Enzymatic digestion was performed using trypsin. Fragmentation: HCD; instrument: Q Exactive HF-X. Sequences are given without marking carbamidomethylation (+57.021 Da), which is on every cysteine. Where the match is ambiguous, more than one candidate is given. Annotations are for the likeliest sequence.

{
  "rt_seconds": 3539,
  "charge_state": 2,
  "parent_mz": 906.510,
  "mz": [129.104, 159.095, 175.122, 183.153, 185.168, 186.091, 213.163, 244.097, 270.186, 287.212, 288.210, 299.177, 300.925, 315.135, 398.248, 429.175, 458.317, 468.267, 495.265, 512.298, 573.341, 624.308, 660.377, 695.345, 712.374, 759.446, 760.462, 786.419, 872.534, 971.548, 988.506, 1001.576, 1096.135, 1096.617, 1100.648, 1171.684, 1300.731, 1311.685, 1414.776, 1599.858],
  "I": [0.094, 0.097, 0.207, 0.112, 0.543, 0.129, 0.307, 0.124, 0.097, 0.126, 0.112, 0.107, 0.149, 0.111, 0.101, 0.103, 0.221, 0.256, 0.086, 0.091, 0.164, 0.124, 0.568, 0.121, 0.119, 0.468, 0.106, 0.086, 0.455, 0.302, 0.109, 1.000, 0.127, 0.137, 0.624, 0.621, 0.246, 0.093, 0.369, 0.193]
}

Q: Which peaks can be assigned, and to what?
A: 175.122 = y1, 185.168 = a2, 186.091 = int(GQ), 213.163 = b2, 244.097 = int(NE), 270.186 = b3, 288.210 = y2, 299.177 = int(IGQ), 315.135 = int(NEA), 398.248 = b4, 458.317 = y4, 495.265 = b5-NH3, 573.341 = y5, 624.308 = b6-NH3, 660.377 = y6, 695.345 = b7-NH3, 712.374 = b7, 759.446 = y7, 872.534 = y8, 1001.576 = y9, 1100.648 = y10, 1171.684 = y11, 1300.731 = y12, 1414.776 = y13, 1599.858 = y15

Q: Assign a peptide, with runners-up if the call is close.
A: VIGQNEAVELVSDAVIR
Assignment confidence: 99%
Runners-up: n/a